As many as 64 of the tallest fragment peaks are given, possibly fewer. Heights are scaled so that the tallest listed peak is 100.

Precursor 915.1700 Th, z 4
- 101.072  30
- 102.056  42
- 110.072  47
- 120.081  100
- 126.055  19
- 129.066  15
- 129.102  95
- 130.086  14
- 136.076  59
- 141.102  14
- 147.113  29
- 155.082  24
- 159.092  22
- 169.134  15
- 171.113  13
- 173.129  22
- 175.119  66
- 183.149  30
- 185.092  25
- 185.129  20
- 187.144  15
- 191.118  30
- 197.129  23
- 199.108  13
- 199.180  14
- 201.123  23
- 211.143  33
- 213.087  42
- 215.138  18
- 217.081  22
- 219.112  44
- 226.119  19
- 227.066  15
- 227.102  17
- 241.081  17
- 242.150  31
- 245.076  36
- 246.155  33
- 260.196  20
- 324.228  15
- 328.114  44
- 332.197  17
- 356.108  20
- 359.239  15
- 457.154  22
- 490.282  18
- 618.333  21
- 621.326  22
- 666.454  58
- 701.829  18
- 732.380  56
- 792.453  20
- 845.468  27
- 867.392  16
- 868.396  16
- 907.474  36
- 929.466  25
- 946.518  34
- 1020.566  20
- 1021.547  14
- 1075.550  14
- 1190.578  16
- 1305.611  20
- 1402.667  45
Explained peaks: immonium Q 101.072, immonium E 102.056, immonium H 110.072, immonium F 120.081, y1 175.119, a2 191.118, b2 219.112, y2 246.155, int(PDD) 328.114, b3 332.197, y3 359.239, int(PDDE) 457.154, y4 490.282, y5 618.333, y12++ 701.829, y6 732.380, y7 845.468, y8 946.518, y9 1075.550, y10 1190.578, y11 1305.611, y12 1402.667
Likeliest peptide: AFLQAILEHEEENEEEDEVPDDETLNQMIAR isolated at M+1 (90%)
Theoretical neutral mass: 3655.6472 Da
Matched intensity: 42%
Backbone bonds with an ion: 14 of 30
From protein: SWI/SNF-related matrix-associated actin-dependent regulator of chromatin subfamily A member 2 (SMARCA2, P51531)
Location: 1215-1245
Observed mass: 3656.651 Da (M+1 peak)
Order taken from the database: A1-F2, Q4-V19

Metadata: The biological material was derived from Homo sapiens. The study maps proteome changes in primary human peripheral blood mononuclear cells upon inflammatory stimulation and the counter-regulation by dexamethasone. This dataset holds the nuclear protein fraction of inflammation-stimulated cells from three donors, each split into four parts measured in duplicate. The sample: material: peripheral blood mononuclear cells; treatment: inflammatory stimulation; extract: nuclear proteins; method: Q Exactive LC-MS/MS. Cleavage enzyme: trypsin. Ion dissociation was performed by HCD.